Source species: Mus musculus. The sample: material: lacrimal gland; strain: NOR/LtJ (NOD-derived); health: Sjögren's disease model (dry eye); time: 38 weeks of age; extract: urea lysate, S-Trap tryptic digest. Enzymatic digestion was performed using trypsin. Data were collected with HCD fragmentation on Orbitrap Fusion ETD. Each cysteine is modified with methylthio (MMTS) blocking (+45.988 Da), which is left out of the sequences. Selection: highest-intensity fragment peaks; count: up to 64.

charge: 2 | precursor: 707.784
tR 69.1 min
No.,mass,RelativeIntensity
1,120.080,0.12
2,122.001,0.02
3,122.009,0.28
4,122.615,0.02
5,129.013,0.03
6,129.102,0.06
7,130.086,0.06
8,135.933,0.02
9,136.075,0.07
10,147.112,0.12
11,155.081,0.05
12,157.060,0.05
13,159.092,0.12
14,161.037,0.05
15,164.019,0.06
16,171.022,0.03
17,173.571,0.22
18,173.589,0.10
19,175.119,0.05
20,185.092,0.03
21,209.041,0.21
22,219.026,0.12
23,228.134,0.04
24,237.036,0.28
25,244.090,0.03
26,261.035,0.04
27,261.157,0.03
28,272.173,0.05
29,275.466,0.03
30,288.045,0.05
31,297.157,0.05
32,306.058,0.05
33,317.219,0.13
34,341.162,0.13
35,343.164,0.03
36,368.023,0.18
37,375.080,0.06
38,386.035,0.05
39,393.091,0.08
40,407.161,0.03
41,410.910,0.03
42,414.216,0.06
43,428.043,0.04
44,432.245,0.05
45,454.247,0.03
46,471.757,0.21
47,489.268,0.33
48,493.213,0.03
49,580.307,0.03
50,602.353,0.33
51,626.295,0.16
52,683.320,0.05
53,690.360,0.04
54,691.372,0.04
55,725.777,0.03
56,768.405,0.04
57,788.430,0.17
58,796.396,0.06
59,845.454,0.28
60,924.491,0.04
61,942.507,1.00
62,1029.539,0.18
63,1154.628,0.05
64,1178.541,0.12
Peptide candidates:
1) CSCSPGWIGDGIK [confident, 99%]
Formula: C58H91N15O18S4
Explained intensity: 73%
Cleavages seen: 10 of 12
From protein: Fibrillin-1 (Fbn1, Q61554)
Residues: 1350-1362
Organism: Mus musculus
Neutral mass: 1413.553 Da
Fragment assignments:
122.01,a1
129.10,y1-H2O
130.09,y1-NH3
147.11,y1
155.08,int. PG
159.09,immonium W
185.09,int. SP
209.04,a2
219.03,b2-H2O
237.04,b2
317.22,y3
341.16,int. PGW
343.16,int. IGDG
368.02,b3-H2O
386.04,b3
414.22,int. GWIG
432.25,y4
454.25,int. PGWI
471.76,y9++
489.27,y5
602.35,y6
626.30,int. PGWIGD
788.43,y7
845.45,y8
924.49,y9-H2O
942.51,y9
1029.54,y10
1178.54,y11